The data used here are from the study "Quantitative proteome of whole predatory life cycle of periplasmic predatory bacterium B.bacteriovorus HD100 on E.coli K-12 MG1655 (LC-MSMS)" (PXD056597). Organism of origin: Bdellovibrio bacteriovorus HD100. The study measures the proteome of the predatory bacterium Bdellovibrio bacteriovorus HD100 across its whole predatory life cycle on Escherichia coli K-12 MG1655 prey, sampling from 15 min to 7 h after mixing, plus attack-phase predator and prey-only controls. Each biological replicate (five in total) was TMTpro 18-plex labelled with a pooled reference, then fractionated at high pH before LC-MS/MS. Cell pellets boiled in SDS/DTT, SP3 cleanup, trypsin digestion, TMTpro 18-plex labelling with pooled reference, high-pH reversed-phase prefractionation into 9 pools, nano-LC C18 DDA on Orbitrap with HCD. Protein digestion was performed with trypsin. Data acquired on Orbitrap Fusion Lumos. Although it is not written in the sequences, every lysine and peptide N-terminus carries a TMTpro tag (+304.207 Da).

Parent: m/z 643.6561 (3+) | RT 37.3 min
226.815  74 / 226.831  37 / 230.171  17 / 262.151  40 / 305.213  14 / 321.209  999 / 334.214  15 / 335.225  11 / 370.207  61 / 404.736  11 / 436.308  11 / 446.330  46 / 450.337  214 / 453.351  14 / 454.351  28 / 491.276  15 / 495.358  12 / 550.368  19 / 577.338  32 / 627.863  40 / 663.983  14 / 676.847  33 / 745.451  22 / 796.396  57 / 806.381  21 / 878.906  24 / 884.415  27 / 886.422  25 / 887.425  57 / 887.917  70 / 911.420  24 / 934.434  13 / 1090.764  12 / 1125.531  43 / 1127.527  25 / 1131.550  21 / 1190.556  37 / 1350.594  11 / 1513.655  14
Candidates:
1) RYDQQQTQWESR, 90%
Source protein: SHSP domain-containing protein (Bd1268, Q6MNI6) | Location: 231-242 | Protein's organism: Bdellovibrio bacteriovorus | Precursor neutral mass: 1927.946 Da | Residues the ladder does not order: R1-D3, T7-Q8, W9-E10, S11-R12
Fragment assignments:
370.207,b3++
262.151,y2
1190.556,y9
676.847,b8++
806.381,y6
305.213,whole tag
934.434,y7